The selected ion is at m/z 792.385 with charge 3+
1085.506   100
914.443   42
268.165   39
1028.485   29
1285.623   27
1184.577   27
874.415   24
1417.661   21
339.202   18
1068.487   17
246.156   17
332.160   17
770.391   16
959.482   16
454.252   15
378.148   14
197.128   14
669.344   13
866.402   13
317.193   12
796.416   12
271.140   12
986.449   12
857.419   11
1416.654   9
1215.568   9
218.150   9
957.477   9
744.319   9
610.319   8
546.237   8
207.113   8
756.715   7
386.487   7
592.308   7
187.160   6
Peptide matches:
1) APVASTTPAYMTVGNGSTSQHAAR | very strong, 99%
Explained intensity: 78% | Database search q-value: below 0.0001 | Residues the ladder does not order: A1-V3, S5-T7, P8-A9, S19-Q20, A23-R24
Peaks accounted for:
- int(PV), 197.128
- y2, 246.156
- b3, 268.165
- int(VGN), 271.140
- y3, 317.193
- int(PAY), 332.160
- b4, 339.202
- y4, 454.252
- b7-H2O, 610.319
- y6, 669.344
- y7, 770.391
- b9, 796.416
- y8, 857.419
- y17^2+, 874.415
- y9, 914.443
- b10, 959.482
- y10, 1028.485
- y11-NH3, 1068.487
- y11, 1085.506
- y12, 1184.577
- y13, 1285.623
- y14, 1416.654

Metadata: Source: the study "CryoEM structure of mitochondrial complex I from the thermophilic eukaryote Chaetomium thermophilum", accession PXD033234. Species sampled: Thermochaetoides thermophila. Sample conditions: material: purified mitochondrial complex I. Digestion was done with trypsin. Instrument and fragmentation method: Orbitrap Fusion Lumos, HCD.